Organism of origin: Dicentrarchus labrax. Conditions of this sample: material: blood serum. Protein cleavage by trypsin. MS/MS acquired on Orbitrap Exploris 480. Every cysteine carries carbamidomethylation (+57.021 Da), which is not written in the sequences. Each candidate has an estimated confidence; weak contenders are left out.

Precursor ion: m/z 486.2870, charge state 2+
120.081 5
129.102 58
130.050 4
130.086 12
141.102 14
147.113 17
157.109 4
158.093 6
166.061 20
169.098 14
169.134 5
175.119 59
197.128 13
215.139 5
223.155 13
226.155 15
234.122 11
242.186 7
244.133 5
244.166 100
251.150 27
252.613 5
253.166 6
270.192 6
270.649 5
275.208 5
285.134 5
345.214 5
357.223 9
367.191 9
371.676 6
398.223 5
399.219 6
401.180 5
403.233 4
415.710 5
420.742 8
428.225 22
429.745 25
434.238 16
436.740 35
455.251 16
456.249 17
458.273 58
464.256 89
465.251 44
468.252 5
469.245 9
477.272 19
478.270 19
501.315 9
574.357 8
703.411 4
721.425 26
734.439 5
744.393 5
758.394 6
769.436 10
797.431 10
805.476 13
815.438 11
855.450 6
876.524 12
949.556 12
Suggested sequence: IHFTKTPK (confidence 99%)
Modifications: none
Monoisotopic mass: 970.5600 Da
Precursor mass error: -0.6 ppm
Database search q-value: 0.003
Neutral mass: 970.559 Da
Specificity: one end was not made by the enzyme
Order not fixed by the main ion series: T4-K5
Ion assignments: 120.081 immonium F, 129.102 y1-H2O, 130.086 y1-NH3, 147.113 y1, 223.155 a2, 226.155 y2-H2O, 244.166 y2, 251.150 b2, 345.214 y3, 398.223 b3, 420.742 y7-H2O^2, 429.745 y7^2, 478.270 int. FTKT, 574.357 y5, 703.411 y6-H2O, 721.425 y6